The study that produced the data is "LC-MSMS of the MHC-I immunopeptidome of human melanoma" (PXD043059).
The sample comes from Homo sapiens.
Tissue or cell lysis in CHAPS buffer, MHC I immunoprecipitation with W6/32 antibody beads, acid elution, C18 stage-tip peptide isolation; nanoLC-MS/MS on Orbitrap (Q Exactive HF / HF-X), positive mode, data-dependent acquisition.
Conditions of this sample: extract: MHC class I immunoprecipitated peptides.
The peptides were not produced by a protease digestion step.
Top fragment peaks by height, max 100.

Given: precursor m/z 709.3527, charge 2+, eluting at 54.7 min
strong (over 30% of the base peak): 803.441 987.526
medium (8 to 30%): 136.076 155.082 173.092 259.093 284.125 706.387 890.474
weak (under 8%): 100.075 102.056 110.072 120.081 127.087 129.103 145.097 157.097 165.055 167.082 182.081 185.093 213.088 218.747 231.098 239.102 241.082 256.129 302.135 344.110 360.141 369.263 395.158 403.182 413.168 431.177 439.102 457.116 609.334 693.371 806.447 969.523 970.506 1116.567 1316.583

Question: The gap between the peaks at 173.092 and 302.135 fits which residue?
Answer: The residue mass of glutamate (E) is 129.043, which matches the gap of 129.043.

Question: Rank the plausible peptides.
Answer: ATEEPSPPSRALY (0.99)

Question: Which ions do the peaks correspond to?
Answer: y1 +Y at 182.081; y5 at 609.334; y6 +P at 706.387; y7 +P at 803.441; y8 +S at 890.474; y9 +P at 987.526; y10 +E at 1116.567; b2 +AT at 173.092; b3 +E at 302.135; b4 +E at 431.177; y9-H2O at 969.523; y9-NH3 at 970.506; b2-H2O at 155.082; b3-H2O at 284.125; b4-H2O at 413.168; a2 at 145.097; a4 at 403.182; internal PS-CO at 157.097; internal PS-H2O at 167.082; internal PS at 185.093; internal TE-H2O at 213.088; internal TE at 231.098; internal EE-H2O at 241.082; internal EE at 259.093; internal TEE at 360.141; imm E at 102.056; imm Y at 136.076

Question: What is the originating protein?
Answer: Pappalysin-1 (PAPPA, Q13219), residues 86 to 98.

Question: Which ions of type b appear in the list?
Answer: b2, b3 and b4.

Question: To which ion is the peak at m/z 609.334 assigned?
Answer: The peak at m/z 609.334 comes from y5, that is, the last 5 residues (SRALY), charge 1+.